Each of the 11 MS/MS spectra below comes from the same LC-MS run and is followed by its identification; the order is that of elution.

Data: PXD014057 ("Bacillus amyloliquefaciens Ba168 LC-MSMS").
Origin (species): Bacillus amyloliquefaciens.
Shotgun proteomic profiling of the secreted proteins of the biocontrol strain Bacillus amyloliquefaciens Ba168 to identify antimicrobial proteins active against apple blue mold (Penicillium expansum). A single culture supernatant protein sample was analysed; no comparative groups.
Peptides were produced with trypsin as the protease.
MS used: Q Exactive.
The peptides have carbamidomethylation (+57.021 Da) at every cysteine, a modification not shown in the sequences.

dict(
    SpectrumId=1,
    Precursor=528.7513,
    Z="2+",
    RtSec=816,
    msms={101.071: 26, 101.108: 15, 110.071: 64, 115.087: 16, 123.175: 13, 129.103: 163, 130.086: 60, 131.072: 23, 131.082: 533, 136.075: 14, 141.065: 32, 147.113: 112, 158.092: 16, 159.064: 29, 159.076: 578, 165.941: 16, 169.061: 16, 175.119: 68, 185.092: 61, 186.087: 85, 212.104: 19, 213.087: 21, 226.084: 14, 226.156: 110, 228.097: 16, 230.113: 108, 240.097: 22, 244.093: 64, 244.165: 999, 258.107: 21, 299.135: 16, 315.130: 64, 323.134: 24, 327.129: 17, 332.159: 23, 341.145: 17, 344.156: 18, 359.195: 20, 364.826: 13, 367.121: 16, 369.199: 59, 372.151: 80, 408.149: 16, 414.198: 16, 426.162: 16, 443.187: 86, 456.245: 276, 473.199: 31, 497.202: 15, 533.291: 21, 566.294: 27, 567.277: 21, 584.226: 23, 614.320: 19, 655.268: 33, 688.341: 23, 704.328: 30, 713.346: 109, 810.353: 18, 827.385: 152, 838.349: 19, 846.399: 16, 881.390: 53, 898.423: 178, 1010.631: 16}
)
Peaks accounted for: immonium Q = 101.07; immonium K = 101.11; y1-H2O = 129.10; y1-NH3 = 130.09; a2 = 131.08; b2-H2O = 141.07; y1 = 147.11; internal AN-CO = 158.09; b2 = 159.08; internal PD-CO = 185.09; internal AN = 186.09; b3-H2O = 212.10; internal PD = 213.09; internal NE-H2O = 226.08; y2-H2O = 226.16; b3 = 230.11; internal EQ-H2O = 240.10; internal NE = 244.09; y2 = 244.17; internal EQ = 258.11; internal ANE = 315.13; b4-NH3 = 327.13; internal QPD = 341.15; b4 = 344.16; y3 = 359.20; internal NEQ = 372.15; y7(2+) = 414.20; internal ANEQ = 443.19; y4 = 456.25; b5 = 473.20; y5-H2O = 566.29; y5-NH3 = 567.28; b6-NH3 = 584.23; y6 = 713.35; y7 = 827.39; y8 = 898.42
Sequence: SAANEQPDPK
Confidence: very strong, 99%
PTMs: none
Formula: C43H69N13O18
Calculated mass: 1055.4884 Da
Taxon: Bacillus amyloliquefaciens

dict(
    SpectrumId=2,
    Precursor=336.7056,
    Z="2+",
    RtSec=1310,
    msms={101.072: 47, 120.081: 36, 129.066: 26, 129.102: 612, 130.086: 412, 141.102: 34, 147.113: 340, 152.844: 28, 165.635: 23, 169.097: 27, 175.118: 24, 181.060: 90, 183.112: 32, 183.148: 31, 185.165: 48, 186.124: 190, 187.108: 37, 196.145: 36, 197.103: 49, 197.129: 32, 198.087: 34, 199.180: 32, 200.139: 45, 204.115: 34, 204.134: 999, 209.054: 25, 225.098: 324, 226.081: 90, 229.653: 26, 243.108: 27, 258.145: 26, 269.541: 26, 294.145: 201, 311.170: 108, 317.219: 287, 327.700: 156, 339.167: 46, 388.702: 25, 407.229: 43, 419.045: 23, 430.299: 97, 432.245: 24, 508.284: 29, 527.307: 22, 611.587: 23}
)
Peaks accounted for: a2 = 101.07; b2 = 129.07; y1-H2O = 129.10; y1-NH3 = 130.09; y1 = 147.11; y2-H2O = 186.12; y2-NH3 = 187.11; y2 = 204.13; b3-H2O = 225.10; b3-NH3 = 226.08; b3 = 243.11; y3 = 317.22; prec-H2O(2+) = 327.70; b4-NH3 = 339.17; y4 = 430.30; b6-H2O = 508.28
Sequence: AGNLLGK
Confidence: very strong, 98%
PTMs: none
Formula: C29H53N9O9
Calculated mass: 671.3966 Da
Taxon: Bacillus amyloliquefaciens

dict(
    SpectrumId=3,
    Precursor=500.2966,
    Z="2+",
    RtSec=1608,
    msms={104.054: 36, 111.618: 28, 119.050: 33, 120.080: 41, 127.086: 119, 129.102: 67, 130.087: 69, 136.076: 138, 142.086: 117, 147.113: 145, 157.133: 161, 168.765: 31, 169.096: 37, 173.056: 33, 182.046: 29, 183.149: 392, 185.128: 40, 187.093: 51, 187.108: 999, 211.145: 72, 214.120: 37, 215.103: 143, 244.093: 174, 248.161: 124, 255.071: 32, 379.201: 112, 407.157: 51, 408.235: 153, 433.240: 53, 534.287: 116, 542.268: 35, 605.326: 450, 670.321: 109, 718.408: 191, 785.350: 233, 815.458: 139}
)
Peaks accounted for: y1-H2O = 129.10; y1-NH3 = 130.09; y1 = 147.11; a2 = 157.13; b2 = 185.13; y8(2+) = 408.24; y4 = 433.24; y5 = 534.29; y6 = 605.33; y7 = 718.41; y8 = 815.46
Sequence: AIPIATSQAK
Confidence: very strong, 99%
PTMs: none
Formula: C44H78N12O14
Calculated mass: 998.5760 Da
Taxon: Bacillus amyloliquefaciens
Looks chimeric with: DVDGAYMTK [z=2] - b2 = 215.10; y2 = 248.16; y3 = 379.20; y4 = 542.27; y6 = 670.32; y7 = 785.35

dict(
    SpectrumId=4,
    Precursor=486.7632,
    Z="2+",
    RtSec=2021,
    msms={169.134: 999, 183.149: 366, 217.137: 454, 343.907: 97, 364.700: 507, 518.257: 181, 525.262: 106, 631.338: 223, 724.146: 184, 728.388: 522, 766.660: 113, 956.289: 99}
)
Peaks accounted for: a2 = 217.14; y7(2+) = 364.70; y5 = 518.26; y6 = 631.34; y7 = 728.39
Sequence: LMPLANEGK
Confidence: strong, 90%
PTMs: none
Formula: C42H73N11O13S
Calculated mass: 971.5110 Da

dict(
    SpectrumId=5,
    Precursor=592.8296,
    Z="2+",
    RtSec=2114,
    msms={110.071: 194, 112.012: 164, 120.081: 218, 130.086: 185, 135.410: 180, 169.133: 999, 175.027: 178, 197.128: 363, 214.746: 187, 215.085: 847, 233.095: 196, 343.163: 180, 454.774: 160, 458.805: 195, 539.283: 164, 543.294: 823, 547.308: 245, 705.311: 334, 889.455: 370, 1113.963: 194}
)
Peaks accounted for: y1-NH3 = 130.09; a2 = 169.13; b2 = 197.13; internal VDQ = 343.16; b5 = 539.28; y10(2+) = 543.29; y5 = 547.31; y8 = 889.46
Sequence: VPVDQVVETAK
Confidence: very strong, 99%
PTMs: none
Formula: C52H89N13O18
Calculated mass: 1183.6449 Da
Taxon: Bacillus amyloliquefaciens

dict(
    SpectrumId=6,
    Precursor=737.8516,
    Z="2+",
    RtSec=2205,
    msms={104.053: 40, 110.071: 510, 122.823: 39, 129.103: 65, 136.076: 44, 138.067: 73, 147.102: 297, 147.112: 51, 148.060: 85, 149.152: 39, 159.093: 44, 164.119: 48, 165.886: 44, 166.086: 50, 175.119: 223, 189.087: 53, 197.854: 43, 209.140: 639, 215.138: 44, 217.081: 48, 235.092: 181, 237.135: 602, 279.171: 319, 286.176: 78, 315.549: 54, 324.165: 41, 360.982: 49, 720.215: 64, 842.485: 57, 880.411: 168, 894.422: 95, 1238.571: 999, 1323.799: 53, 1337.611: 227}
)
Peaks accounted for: immonium H = 110.07; y1 = 175.12; internal ES-CO = 189.09; a2 = 209.14; internal ES = 217.08; b2 = 237.14; b3 = 324.17; y7 = 894.42; y10 = 1238.57; y11 = 1337.61
Sequence: HVSQESIEQFDR
Confidence: strong, 90%
PTMs: none
Formula: C62H95N19O23
Calculated mass: 1473.6848 Da

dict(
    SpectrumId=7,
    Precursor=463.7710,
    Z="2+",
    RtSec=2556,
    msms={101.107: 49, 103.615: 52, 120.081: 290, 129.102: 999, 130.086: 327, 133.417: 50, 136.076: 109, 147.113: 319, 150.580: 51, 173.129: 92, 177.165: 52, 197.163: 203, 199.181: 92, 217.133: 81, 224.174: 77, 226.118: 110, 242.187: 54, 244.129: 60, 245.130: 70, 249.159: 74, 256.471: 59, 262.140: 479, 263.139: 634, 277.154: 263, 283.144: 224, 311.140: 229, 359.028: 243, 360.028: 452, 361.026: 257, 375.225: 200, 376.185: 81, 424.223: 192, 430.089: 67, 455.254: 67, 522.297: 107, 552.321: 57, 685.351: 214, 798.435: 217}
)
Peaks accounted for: a1 = 101.11; immonium F = 120.08; y1-H2O = 129.10; y1-NH3 = 130.09; immonium Y = 136.08; y1 = 147.11; b2-H2O = 224.17; b2 = 242.19; y2-H2O = 244.13; y2 = 262.14; y3 = 375.23; internal FID = 376.19; internal LYF = 424.22; prec-NH3(2+) = 455.25; y4 = 522.30; b4 = 552.32; y5 = 685.35; y6 = 798.44
Sequence: KLYFIDK
Confidence: very strong, 99%
PTMs: none
Formula: C46H71N9O11
Calculated mass: 925.5273 Da

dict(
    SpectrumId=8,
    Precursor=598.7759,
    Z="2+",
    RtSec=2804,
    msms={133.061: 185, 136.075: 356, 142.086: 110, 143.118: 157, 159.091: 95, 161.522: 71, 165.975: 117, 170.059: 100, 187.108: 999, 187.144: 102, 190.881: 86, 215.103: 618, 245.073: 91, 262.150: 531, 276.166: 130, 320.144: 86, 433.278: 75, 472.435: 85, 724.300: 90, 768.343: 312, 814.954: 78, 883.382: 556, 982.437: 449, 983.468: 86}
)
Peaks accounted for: immonium Y = 136.08; a2 = 187.11; b2 = 215.10; y2 = 262.15; y6 = 768.34; y7 = 883.38; y8 = 982.44
Sequence: DVVDEVYDSR
Confidence: strong, 90%
PTMs: none
Formula: C50H77N13O21
Calculated mass: 1195.5357 Da
Taxon: Bacillus amyloliquefaciens

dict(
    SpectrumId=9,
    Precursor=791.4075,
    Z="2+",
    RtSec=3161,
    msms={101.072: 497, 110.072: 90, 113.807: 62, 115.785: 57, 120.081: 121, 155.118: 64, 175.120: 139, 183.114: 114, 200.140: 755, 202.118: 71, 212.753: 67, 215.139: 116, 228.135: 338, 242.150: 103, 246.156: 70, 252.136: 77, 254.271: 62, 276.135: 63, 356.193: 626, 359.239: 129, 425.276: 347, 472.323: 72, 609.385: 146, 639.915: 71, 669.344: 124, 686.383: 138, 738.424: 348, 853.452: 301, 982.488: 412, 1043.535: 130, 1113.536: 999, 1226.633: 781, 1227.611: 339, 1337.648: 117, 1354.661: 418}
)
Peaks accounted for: immonium Q = 101.07; immonium H = 110.07; y1 = 175.12; a2 = 200.14; b2 = 228.14; internal LQ = 242.15; y2 = 246.16; b3 = 356.19; y3 = 359.24; y4 = 472.32; y5 = 609.39; y6 = 738.42; y7 = 853.45; y8 = 982.49; y9 = 1113.54; y10 = 1226.63; y11-NH3 = 1337.65; y11 = 1354.66
Sequence: NLQLMEDEHLIAR
Confidence: very strong, 99%
PTMs: none
Formula: C67H112N20O22S
Calculated mass: 1580.7981 Da
Taxon: Bacillus amyloliquefaciens

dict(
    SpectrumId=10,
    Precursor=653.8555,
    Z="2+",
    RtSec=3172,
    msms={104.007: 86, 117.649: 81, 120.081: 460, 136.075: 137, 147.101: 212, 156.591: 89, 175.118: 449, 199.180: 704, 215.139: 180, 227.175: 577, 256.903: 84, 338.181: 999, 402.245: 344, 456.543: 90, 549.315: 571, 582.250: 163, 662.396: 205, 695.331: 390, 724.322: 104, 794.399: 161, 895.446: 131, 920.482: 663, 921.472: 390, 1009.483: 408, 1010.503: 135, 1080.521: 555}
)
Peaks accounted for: immonium Y = 136.08; y1 = 175.12; a2 = 199.18; b2 = 227.18; y2 = 338.18; y4 = 582.25; y5 = 695.33; y6 = 794.40; y7 = 895.45; y8 = 1009.48; y9 = 1080.52
Sequence: LLANTVIEDYR
Confidence: very strong, 99%
PTMs: none
Formula: C58H95N15O19
Calculated mass: 1305.6929 Da
Taxon: Bacillus amyloliquefaciens

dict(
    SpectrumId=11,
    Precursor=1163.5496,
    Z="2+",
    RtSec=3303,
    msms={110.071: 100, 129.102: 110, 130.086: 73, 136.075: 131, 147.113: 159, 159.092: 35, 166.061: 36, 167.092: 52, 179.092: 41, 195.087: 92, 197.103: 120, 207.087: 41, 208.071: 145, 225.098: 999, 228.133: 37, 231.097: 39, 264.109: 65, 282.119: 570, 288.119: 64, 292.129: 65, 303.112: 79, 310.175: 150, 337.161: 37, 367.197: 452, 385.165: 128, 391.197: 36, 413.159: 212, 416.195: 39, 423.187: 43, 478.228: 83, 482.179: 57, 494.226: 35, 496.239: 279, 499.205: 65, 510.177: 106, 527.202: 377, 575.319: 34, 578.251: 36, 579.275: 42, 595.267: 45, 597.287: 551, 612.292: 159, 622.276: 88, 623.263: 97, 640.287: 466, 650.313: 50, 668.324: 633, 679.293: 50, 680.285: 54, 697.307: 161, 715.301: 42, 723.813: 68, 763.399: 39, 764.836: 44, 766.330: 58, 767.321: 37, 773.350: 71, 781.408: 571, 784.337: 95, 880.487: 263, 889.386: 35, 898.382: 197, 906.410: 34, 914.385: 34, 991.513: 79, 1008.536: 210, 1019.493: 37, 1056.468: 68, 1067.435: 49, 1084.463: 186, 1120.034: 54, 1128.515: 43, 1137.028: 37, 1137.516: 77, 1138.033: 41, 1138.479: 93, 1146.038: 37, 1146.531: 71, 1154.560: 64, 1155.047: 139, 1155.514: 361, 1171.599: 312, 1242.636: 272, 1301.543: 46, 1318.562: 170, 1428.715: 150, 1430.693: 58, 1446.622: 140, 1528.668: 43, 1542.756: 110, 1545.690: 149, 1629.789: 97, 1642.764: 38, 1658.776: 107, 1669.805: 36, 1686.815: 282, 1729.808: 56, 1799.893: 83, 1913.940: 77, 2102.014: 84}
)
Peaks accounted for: immonium H = 110.07; y1-H2O = 129.10; y1-NH3 = 130.09; immonium Y = 136.08; y1 = 147.11; immonium W = 159.09; internal HG-CO = 167.09; internal HG = 195.09; a2 = 197.10; b2-H2O = 207.09; b2 = 225.10; internal NL = 228.13; internal TE = 231.10; b3-H2O = 264.11; b3 = 282.12; internal TEG = 288.12; internal YQ = 292.13; internal GMN = 303.11; y2 = 310.18; y3 = 367.20; a4 = 385.17; internal YQV = 391.20; b4 = 413.16; internal GMNL = 416.20; y4-H2O = 478.23; y4 = 496.24; a5 = 499.21; b5-NH3 = 510.18; b5 = 527.20; b11(2+) = 578.25; y5-H2O = 579.28; y5 = 597.29; a6 = 612.29; b6-H2O = 622.28; b6-NH3 = 623.26; b6 = 640.29; y6-H2O = 650.31; y6 = 668.32; b7-H2O = 679.29; b7-NH3 = 680.29; b7 = 697.31; b13-NH3(2+) = 715.30; b13(2+) = 723.81; y7-H2O = 763.40; b14-NH3(2+) = 764.84; b8-H2O = 766.33; b14(2+) = 773.35; y7 = 781.41; b8 = 784.34; b9 = 898.38; y9-NH3 = 991.51; y9 = 1008.54; a10 = 1056.47; b10-NH3 = 1067.44; b10 = 1084.46; y20(2+) = 1120.03; b11-NH3 = 1138.48; y10 = 1171.60; y11 = 1242.64; b12-NH3 = 1301.54; b12 = 1318.56; y12 = 1428.72; b13 = 1446.62; b14-NH3 = 1528.67; y13 = 1542.76; b14 = 1545.69; y14 = 1629.79; b15 = 1658.78; y15 = 1686.82; b16 = 1729.81; y16 = 1799.89; y17 = 1913.94; y19 = 2102.01
Sequence: SHGMNLGSNWAYQVLATEGYK
Confidence: very strong, 99%
PTMs: none
Formula: C103H152N28O32S
Calculated mass: 2325.0848 Da
Taxon: Bacillus amyloliquefaciens